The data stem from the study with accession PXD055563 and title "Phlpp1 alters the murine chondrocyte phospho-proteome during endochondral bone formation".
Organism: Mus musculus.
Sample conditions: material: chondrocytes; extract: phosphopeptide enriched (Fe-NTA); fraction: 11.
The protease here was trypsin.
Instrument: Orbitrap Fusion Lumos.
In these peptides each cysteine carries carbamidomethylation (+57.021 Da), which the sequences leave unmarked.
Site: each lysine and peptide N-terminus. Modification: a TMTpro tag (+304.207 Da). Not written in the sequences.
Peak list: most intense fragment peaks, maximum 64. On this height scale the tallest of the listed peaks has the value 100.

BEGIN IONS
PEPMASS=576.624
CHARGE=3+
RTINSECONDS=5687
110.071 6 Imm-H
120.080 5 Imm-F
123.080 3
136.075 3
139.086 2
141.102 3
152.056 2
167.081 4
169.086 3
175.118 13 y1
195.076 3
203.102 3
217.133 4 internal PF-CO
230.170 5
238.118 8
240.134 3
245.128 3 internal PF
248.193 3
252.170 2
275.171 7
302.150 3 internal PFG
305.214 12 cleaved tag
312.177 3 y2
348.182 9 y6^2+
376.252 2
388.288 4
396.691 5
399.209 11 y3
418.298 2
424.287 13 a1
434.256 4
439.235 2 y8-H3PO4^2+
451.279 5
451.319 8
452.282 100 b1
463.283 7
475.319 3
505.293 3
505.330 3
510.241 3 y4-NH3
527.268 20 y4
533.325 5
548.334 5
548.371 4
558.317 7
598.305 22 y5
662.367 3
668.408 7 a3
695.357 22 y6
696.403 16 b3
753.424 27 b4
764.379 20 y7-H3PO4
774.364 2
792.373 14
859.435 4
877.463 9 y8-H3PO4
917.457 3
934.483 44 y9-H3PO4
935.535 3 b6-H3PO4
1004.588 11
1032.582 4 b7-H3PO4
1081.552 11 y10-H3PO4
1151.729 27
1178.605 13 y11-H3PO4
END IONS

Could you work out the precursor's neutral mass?
Evaluating 3 × (m/z − 1.00728) gives 1726.850 Da.

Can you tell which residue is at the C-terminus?
R (arginine).

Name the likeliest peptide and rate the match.
  FPFGIS[Phospho]PAQSHR - 99%

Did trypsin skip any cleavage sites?
None present.